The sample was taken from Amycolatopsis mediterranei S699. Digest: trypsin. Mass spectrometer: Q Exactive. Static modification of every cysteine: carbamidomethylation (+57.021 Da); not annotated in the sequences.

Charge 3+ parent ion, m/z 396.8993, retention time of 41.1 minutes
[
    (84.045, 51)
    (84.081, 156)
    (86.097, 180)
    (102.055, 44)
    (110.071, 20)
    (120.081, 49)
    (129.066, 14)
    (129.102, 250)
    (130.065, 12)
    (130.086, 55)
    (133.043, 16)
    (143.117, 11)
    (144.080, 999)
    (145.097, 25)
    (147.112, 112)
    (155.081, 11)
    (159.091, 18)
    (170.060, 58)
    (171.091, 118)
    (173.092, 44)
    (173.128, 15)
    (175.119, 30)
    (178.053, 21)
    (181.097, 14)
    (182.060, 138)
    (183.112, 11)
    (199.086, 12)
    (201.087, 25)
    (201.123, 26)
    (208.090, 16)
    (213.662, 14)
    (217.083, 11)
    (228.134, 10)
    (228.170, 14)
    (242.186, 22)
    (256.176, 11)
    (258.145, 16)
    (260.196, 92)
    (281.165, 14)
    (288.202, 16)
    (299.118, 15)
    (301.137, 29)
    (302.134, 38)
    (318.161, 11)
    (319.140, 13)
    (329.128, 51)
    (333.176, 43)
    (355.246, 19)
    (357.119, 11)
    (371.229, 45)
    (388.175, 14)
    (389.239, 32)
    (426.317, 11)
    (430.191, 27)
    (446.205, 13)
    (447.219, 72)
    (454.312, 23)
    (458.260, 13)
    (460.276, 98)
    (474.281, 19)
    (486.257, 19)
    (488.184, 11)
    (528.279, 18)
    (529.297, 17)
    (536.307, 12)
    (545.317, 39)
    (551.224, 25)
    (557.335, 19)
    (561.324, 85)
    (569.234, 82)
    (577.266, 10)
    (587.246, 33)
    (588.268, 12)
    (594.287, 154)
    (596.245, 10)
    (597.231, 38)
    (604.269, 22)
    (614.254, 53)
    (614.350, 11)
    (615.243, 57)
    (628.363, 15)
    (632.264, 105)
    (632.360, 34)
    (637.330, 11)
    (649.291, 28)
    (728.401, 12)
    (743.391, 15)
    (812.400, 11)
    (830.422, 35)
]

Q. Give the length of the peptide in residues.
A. The peptide is 11 residues long.

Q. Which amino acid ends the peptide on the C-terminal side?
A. Lysine, written K.

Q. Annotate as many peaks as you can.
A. {"immonium E-H2O": 84.045, "immonium K-NH3": 84.081, "immonium L/I": 86.097, "immonium E": 102.055, "y1-H2O": 129.102, "y1-NH3": 130.086, "y1": 147.112, "b2": 228.170, "y2-H2O": 242.186, "y2": 260.196, "y5^2": 281.165, "internal EAT": 302.134, "y3-H2O": 371.229, "y3": 389.239, "internal KLSE": 458.260, "y4": 460.276, "y10-H2O^2": 536.307, "y5": 561.324, "y6-H2O": 614.350, "b6": 628.363, "y6": 632.360, "y7-H2O": 743.391, "y8-H2O": 830.422}

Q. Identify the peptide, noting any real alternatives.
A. VKLSEATAELK (secure, 99%)

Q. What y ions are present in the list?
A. y1, y2, y3, y4, y5 and y6.

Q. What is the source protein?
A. Pyrophosphate--fructose 6-phosphate 1-phosphotransferase (pfp, Q9AGC0), residues 316 to 326.

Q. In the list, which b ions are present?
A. b2 and b6.

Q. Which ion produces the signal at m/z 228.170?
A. m/z 228.170 = b2; the first 2 residues (VK), charge 1+.